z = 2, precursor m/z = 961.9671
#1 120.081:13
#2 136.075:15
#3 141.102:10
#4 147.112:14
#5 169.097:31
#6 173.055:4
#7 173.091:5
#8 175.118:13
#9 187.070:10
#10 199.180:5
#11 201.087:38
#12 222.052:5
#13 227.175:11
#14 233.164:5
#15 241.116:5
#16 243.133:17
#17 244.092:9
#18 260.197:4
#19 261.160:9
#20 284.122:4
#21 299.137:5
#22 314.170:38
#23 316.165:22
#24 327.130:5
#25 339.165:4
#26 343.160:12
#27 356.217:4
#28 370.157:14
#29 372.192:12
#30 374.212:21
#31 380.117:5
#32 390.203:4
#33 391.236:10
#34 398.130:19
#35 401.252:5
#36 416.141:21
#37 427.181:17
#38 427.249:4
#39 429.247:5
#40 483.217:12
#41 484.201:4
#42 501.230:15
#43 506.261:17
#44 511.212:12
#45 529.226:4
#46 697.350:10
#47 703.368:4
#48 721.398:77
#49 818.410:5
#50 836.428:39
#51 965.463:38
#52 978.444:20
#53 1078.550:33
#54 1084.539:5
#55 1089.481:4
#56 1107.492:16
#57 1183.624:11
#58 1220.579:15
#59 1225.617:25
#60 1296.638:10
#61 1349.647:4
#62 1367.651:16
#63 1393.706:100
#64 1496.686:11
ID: AELLEFLESQQEN(+0.98)MIK, probability 0.99
Mods: deamidation on N13; Molecular formula: C84H135N19O30S; Error: -7.6 ppm; Species: Mus musculus; Measured neutral mass: 1921.920 Da
Labelled peaks:
y1: 147.112
y2: 260.197
y3: 391.236
y4: 506.261
y8: 978.444
y9: 1107.492
y10: 1220.579
y11: 1367.651
y12: 1496.686
b2: 201.087
b3: 314.170
b4: 427.249
b6: 703.368
y3-NH3: 374.212
y9-H2O: 1089.481
y11-H2O: 1349.647
a2: 173.091
internal ELL: 356.217
internal LEF-H2O: 372.192
internal LEF: 390.203
imm F: 120.081

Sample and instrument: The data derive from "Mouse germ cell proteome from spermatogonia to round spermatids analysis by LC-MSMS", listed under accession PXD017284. Organism of origin: Mus musculus. Sample conditions: material: male germ cells; time: round spermatids; fraction: fraction 1. The peptides result from digestion with trypsin. Instrument: Q Exactive HF, HCD.